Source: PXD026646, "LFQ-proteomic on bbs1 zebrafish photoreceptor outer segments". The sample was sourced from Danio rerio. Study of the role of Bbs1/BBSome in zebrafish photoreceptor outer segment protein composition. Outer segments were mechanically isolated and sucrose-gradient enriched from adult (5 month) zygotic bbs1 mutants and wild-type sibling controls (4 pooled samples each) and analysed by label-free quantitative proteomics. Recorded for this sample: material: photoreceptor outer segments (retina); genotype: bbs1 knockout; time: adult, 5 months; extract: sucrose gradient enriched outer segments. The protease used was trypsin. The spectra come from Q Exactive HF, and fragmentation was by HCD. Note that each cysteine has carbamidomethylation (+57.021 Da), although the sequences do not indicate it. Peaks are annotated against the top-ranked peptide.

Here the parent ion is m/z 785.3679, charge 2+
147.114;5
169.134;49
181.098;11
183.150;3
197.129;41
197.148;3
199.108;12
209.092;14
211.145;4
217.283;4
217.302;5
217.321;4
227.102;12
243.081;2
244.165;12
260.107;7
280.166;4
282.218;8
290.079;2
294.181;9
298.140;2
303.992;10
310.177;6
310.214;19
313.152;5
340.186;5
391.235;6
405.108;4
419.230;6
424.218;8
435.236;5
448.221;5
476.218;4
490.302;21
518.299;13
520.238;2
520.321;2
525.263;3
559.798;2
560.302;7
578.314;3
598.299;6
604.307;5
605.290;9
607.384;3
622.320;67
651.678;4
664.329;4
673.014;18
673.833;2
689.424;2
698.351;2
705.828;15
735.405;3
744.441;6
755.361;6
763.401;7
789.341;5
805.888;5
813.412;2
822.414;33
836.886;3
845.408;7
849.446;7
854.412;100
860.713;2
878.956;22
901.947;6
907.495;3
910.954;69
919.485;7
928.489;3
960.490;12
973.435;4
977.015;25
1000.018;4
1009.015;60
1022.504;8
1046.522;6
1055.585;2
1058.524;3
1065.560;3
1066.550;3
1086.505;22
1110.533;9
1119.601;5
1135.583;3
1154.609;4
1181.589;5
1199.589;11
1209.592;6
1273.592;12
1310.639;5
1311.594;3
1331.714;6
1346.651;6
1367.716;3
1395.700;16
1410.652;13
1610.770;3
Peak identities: 147.11 y1 +K; 244.17 y2 +P; 664.33 y6; 763.40 y7 +V; 919.49 y9 +GV; 1066.55 y10 +F; 1181.59 y11 +D; 1310.64 y12 +E; 260.11 b2 +VC; 525.26 y10-NH3^2
Call: VCEDFGVVASFDPK
ID confidence: 70%
Also possible: another sequence or form [30%]
Measured neutral mass: 1568.721 Da